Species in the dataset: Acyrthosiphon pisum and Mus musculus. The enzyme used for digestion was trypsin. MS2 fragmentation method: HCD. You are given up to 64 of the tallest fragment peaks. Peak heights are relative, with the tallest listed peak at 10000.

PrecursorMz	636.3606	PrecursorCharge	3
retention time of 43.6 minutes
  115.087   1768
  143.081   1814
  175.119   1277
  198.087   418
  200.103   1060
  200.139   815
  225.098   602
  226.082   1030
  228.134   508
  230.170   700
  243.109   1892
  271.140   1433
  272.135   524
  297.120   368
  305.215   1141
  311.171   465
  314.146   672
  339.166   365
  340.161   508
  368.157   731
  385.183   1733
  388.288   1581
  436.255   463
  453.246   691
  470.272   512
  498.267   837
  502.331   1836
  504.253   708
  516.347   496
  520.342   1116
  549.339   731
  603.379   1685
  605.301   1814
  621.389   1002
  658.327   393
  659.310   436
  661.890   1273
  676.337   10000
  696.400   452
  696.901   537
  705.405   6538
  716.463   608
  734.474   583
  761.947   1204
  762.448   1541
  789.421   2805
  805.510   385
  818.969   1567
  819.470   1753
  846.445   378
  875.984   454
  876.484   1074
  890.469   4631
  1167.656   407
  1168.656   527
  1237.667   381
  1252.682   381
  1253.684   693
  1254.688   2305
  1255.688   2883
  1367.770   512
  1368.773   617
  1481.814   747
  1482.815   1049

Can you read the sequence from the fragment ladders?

Charge 3+ and m/z 636.3606 put the neutral mass of the precursor at 1906.060 Da.

We read the y series from the C-terminus, starting from water plus a proton (19.018):
y1 175.119: +156.101 = R
y 504.253: +329.134 = unidentified residues
y 605.301: +101.048 = T
y 676.337: +71.036 = A
y 789.421: +113.084 = L/I
y 890.469: +101.048 = T
The whole peptide (MH+) lies 1016.60 above the last y ion, matching unidentified residues

b-ion series, N-terminus onward, starting at 1.007 (a proton):
b2 143.081: +142.074 = a gap consistent with A + A
b3 271.140: +128.059 = Q
b4 385.183: +114.043 = N
b5 498.267: +113.084 = L/I

Across the two ladders, b 498.267 to the complement of y 890.469: 519.34 = tentatively K(+304.21) + S, order unknown

From these steps alone: [gap 142.074]QNL[gap 519.34]TLAT[gap 329.134]R. L is written for L/I.

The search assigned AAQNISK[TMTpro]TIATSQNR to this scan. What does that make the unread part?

AA weighs 142.074, for the gap of 142.074.
SK[TMTpro] weighs 519.334, for the gap of 519.34.
SQN weighs 329.134, for the gap of 329.134.
Its calculated mass is 1906.056 Da, and the precursor gives 1906.060.

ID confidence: almost certain
Peak assignments: 175.119 [y1], 504.253 [y4], 605.301 [y5], 676.337 [y6], 789.421 [y7], 890.469 [y8], 661.890 [y9²⁺], 705.405 [y10²⁺], 761.947 [y11²⁺], 818.969 [y12²⁺], 143.081 [b2], 271.140 [b3], 385.183 [b4], 498.267 [b5], 272.135 [y2-NH3], 658.327 [y6-H2O], 659.310 [y6-NH3], 696.400 [y10-H2O²⁺], 368.157 [b4-NH3], 115.087 [a2], 470.272 [a5], 200.103 [int(AQ)], 200.139 [int(NI-CO)], 228.134 [int(NI)], 243.109 [int(QN)], 314.146 [int(AQN)], 502.331 [int(SK[TMTpro]-H2O)], 520.342 [int(SK[TMTpro])], 603.379 [int(SK[TMTpro]T-H2O)], 621.389 [int(SK[TMTpro]T)], 734.474 [int(ISK[TMTpro]T)], 305.215 [whole tag], 696.901 [y10-H2O²⁺ 13C], 762.448 [y11²⁺ 13C], 819.470 [y12²⁺ 13C]